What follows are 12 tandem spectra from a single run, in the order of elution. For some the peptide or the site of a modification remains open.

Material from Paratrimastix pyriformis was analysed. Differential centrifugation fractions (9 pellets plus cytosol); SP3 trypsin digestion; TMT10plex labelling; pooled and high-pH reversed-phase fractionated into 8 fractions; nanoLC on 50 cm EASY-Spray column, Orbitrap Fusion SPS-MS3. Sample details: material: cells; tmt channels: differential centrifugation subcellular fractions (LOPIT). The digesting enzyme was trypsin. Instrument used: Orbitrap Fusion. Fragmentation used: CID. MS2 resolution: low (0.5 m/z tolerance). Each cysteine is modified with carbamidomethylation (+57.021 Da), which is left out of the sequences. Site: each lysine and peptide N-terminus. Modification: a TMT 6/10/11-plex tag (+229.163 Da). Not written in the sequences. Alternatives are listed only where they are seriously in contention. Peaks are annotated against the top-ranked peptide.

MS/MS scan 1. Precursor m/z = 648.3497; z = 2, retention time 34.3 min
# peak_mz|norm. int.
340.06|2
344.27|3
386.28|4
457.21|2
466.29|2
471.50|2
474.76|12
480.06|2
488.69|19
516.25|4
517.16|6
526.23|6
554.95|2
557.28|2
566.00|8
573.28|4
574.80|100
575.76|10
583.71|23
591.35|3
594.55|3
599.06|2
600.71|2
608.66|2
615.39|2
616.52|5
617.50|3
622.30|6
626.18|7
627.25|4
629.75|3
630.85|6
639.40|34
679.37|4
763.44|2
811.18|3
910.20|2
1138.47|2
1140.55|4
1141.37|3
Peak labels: 386.28 b1, 488.69 b7++, 516.25 y5, 573.28 y6, 574.80 b9++, 594.55 a3, 622.30 b3, 639.40 parent-H2O++, 763.44 b5-NH3
Putative peptide: RVHTGPVGDE
Posterior probability: 0.99
Elemental formula: C52[13C]4H91N16[15N]O18
Calculated monoisotopic mass: 1294.6833 Da
Error: +1.2 ppm
Matched intensity: 56%
Species: Paratrimastix pyriformis
Specificity: one end was not made by the enzyme

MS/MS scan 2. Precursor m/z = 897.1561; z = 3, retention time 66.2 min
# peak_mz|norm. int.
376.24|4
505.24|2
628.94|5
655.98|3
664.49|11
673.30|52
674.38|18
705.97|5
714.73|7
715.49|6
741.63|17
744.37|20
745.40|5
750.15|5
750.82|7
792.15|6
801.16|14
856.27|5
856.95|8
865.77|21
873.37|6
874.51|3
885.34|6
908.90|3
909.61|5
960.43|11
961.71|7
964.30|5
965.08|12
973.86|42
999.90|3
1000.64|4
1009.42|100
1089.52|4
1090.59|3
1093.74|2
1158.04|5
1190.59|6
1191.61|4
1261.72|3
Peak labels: 376.24 y1, 505.24 y2, 628.94 b8++, 664.49 b9++, 673.30 y4, 674.38 y4 iso1, 705.97 b10-H2O++, 741.63 b11-H2O++, 744.37 y5, 745.40 y5 iso1, 801.16 b12++, 856.95 b13-NH3++ or b13-H2O++, 865.77 b13++, 873.37 y6, 874.51 y6 iso1, 908.90 b14++, 960.43 y7, 973.86 b15++, 1009.42 b16++, 1089.52 y8, 1090.59 y8 iso1, 1158.04 b19++, 1190.59 y9, 1191.61 y9 iso1, 1261.72 y10
Putative peptide: AKPAEEATATATESEAPAEK
Posterior probability: 0.99
Elemental formula: C107[13C]12H196N25[15N]3O41
Calculated monoisotopic mass: 2688.4426 Da
Error: +1.4 ppm
Matched intensity: 82%
Species: Paratrimastix pyriformis
Specificity: one end was not made by the enzyme

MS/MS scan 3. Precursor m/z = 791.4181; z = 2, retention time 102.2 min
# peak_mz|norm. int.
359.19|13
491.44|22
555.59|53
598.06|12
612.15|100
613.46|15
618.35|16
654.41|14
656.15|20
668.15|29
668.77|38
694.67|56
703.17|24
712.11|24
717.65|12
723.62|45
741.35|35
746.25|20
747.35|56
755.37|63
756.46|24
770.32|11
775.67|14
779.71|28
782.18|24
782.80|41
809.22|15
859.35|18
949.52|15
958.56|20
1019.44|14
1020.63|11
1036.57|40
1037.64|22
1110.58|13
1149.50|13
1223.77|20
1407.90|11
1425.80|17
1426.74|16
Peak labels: 359.19 b1, 555.59 y9++, 612.15 y10++, 723.62 y6, 746.25 b4, 782.80 parent-H2O++, 859.35 b5, 958.56 b6, 1110.58 y9, 1223.77 y10, 1407.90 b10
Putative peptide: Q[Deamidated]LNCIVTSFNR
Posterior probability: 0.98
Elemental formula: C65[13C]4H113N18[15N]O21S
Calculated monoisotopic mass: 1580.8184 Da
Error: +2.1 ppm
Matched intensity: 34%

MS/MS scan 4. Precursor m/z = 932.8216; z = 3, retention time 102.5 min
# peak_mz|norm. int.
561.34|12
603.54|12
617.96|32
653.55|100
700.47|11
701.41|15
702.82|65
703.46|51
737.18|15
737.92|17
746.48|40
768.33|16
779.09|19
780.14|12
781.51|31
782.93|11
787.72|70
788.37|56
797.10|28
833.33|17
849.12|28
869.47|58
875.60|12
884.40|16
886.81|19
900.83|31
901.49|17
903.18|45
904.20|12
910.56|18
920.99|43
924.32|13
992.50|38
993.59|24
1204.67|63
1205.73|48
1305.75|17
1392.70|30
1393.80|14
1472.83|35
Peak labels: 561.34 b6++, 617.96 b7++, 653.55 y11++ or b8++, 702.82 b9++, 746.48 y13++ or b10++, 797.10 b11++, 903.18 b13++, 992.50 y8, 993.59 y8 iso1, 1204.67 y10, 1205.73 y10 iso1, 1305.75 b8 or y11, 1392.70 y12, 1393.80 y12 iso1
Putative peptide: KACSESLAVSTPDPDLDTLYR
Posterior probability: 0.90
Elemental formula: C115[13C]8H200N28[15N]2O41S
Calculated monoisotopic mass: 2795.4417 Da
Error: +0.5 ppm
Matched intensity: 46%
Species: Paratrimastix pyriformis
Specificity: one end was not made by the enzyme

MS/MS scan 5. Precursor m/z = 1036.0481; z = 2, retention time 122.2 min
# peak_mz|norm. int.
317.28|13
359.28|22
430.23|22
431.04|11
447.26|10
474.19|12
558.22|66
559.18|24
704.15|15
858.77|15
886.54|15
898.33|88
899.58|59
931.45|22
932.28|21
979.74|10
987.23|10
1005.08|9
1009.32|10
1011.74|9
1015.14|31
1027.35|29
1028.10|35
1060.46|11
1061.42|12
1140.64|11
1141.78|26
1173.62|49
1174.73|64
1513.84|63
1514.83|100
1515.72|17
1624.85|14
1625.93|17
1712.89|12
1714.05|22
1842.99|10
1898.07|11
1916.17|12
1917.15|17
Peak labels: 317.28 b1, 359.28 y3, 430.23 b2, 474.19 y4, 558.22 b3, 559.18 b3 iso1, 704.15 y6, 898.33 b6, 931.45 y8, 1011.74 b7, 1027.35 parent-H2O++, 1060.46 y9, 1140.64 b8, 1173.62 y10, 1513.84 y13, 1624.85 y14-NH3, 1625.93 y14-NH3 iso1, 1712.89 b13
Putative peptide: SIQPQDLENITEDAIR
Posterior probability: 0.99
Elemental formula: C85[13C]4H148N23[15N]O32
Calculated monoisotopic mass: 2070.0796 Da
Error: +1.0 ppm
Matched intensity: 49%
Species: Paratrimastix pyriformis
Specificity: one end was not made by the enzyme

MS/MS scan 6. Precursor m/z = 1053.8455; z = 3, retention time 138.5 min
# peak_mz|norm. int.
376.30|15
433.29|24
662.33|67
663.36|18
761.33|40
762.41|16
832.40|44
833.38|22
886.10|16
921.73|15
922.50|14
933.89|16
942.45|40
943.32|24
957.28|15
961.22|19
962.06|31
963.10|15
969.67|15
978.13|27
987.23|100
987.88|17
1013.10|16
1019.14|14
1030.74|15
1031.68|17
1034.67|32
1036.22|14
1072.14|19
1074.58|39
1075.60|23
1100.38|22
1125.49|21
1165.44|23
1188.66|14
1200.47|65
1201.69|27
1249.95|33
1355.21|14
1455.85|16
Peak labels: 376.30 y1, 433.29 y2, 662.33 y4, 663.36 y4 iso1, 761.33 y5, 762.41 y5 iso1, 832.40 y6, 833.38 y6 iso1, 942.45 b16-H2O++, 978.13 b17-H2O++, 987.23 b17++, 1034.67 b18-H2O++, 1074.58 y8, 1075.60 y8 iso1, 1100.38 b19++, 1125.49 b7, 1200.47 b21++, 1249.95 b22++, 1355.21 b24-H2O++
Putative peptide: TGLDWCYTGGDCAGSAAIIEAVNDGK
Posterior probability: 0.90
Elemental formula: C129[13C]8H213N33[15N]2O46S2
Calculated monoisotopic mass: 3158.5054 Da
Error: +2.9 ppm
Matched intensity: 64%
Species: Paratrimastix pyriformis
Specificity: one end was not made by the enzyme

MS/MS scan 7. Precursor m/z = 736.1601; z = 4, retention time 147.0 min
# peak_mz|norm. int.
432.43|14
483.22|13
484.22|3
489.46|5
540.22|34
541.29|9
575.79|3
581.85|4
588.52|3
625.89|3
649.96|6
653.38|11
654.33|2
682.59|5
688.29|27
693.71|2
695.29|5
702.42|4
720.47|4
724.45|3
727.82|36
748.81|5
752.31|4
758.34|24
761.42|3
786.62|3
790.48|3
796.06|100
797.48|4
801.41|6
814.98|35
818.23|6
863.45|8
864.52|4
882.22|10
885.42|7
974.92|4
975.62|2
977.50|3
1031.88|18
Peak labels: 432.43 y8++, 483.22 y4, 484.22 y4 iso1, 540.22 y5, 541.29 y5 iso1, 653.38 y6, 654.33 y6 iso1, 702.42 y13++, 727.82 y20+++, 761.42 b5, 863.45 y8, 864.52 y8 iso1
Putative peptide: VGDIM[Oxidation]LIADHINLQGQNPLIGPNPR selected as M+1
Posterior probability: 0.70
Alternative assignments: another sequence or form [0.30]

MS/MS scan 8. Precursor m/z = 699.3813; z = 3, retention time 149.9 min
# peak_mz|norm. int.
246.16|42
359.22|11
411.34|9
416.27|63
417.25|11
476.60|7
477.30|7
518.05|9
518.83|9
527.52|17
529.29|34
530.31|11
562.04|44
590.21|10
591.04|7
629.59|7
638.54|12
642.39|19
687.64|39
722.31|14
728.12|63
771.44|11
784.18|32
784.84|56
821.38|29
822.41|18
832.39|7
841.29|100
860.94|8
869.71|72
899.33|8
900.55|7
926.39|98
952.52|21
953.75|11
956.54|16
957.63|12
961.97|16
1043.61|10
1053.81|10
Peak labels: 246.16 y2, 359.22 y3, 411.34 b5++, 416.27 y4, 417.25 y4 iso1, 529.29 y5, 530.31 y5 iso1, 562.04 b8-H2O++, 590.21 b9-H2O++, 638.54 y12++, 642.39 y6, 687.64 y13++, 722.31 b4, 728.12 b11++, 771.44 y7, 784.84 b12++, 821.38 b5, 822.41 b5 iso1, 841.29 b13++, 869.71 b14++, 926.39 b15++, 952.52 b6, 956.54 y9, 957.63 y9 iso1, 961.97 b16++, 1043.61 y10
Putative peptide: N[Deamidated]YTLVMTSGQEIIGIAR
Posterior probability: 0.90
Elemental formula: C89[13C]4H155N22[15N]O29S
Calculated monoisotopic mass: 2095.1186 Da
Error: +1.6 ppm
Matched intensity: 85%
Species: Paratrimastix pyriformis

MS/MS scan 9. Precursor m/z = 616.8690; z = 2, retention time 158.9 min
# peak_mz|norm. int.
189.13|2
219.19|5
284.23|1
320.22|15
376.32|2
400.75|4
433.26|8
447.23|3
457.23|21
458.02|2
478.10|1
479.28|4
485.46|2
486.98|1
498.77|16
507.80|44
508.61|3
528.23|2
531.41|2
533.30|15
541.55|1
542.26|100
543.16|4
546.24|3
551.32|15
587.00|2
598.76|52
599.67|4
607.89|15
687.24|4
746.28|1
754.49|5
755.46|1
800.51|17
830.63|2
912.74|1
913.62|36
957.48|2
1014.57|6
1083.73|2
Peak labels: 219.19 y2, 320.22 y3, 433.26 y4, 546.24 y5, 607.89 parent-H2O++, 800.51 b6, 913.62 b7, 1014.57 b8
Putative peptide: ASVEALITSL
Posterior probability: 0.99
Elemental formula: C52[13C]4H98N11[15N]O18
Calculated monoisotopic mass: 1231.7227 Da
Error: +0.6 ppm
Matched intensity: 25%
Species: Paratrimastix pyriformis
Specificity: one end was not made by the enzyme

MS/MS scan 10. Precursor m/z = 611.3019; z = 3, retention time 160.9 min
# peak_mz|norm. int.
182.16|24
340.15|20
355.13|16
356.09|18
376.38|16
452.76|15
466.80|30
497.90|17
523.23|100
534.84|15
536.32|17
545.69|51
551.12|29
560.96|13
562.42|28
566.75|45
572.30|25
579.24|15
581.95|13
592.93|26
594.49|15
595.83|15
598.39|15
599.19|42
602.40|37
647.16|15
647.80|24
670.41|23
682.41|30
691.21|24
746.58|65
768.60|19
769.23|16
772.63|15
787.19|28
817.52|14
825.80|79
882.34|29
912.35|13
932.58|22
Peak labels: 182.16 y1, 340.15 y3, 466.80 b6++, 523.23 b7++, 566.75 b8++, 599.19 b4, 647.16 b9++, 746.58 b5, 787.19 y7, 825.80 b13++, 932.58 b6
Putative peptide: NLAAFWISCEAGTY
Posterior probability: 0.90
Elemental formula: C81[13C]4H123N18[15N]O24S
Calculated monoisotopic mass: 1830.8814 Da
Error: +1.4 ppm
Matched intensity: 44%
Species: Paratrimastix pyriformis
Specificity: one end was not made by the enzyme

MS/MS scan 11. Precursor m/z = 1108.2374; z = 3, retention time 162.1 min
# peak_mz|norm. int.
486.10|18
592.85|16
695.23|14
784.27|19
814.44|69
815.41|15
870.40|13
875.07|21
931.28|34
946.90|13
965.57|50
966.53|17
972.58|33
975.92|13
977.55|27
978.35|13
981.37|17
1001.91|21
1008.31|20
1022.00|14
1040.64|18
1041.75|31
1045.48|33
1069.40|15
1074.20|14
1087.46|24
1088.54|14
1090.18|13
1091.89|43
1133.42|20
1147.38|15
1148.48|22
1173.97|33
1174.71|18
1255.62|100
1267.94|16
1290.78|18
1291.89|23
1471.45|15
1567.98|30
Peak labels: 814.44 y5, 815.41 y5 iso1, 931.28 b13++, 972.58 b14-H2O++, 977.55 y6, 981.37 b14++, 1008.31 y15++ or b15-H2O++, 1045.48 b16++, 1173.97 b18++, 1290.78 y9, 1471.45 b10
Putative peptide: EYAFEPNN[Deamidated]LYFELTAGQQYPIEVK
Posterior probability: 0.30
Alternative assignments: EYAFEPN[Deamidated]NLYFELTAGQQYPIEVK [0.30]; another sequence or form [0.40]
These differ only in where the modification sits.

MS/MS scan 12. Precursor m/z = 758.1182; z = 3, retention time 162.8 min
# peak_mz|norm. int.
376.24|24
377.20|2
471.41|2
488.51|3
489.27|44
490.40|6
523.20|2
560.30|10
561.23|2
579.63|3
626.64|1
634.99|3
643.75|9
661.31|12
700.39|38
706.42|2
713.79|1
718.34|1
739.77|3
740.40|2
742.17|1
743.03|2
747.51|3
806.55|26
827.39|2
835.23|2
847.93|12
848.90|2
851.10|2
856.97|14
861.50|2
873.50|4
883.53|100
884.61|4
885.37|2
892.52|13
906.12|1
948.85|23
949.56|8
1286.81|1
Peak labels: 376.24 y1, 377.20 y1 iso1, 471.41 y2-H2O, 489.27 y2, 560.30 y3, 561.23 y3 iso1, 579.63 b8++, 634.99 b9-H2O++, 643.75 b9++, 661.31 y4, 700.39 b10++, 706.42 b4, 806.55 b12++, 847.93 b13-H2O++, 856.97 b13++, 873.50 y6, 883.53 b14-H2O++, 892.52 b14++ or y14++, 948.85 b15++
Putative peptide: LM[Oxidation]TDQNPIQILVTAIK
Posterior probability: 0.99
Elemental formula: C96[13C]8H180N22[15N]2O29S
Calculated monoisotopic mass: 2271.3278 Da
Error: +2.2 ppm
Matched intensity: 87%
Species: Paratrimastix pyriformis
Specificity: one end was not made by the enzyme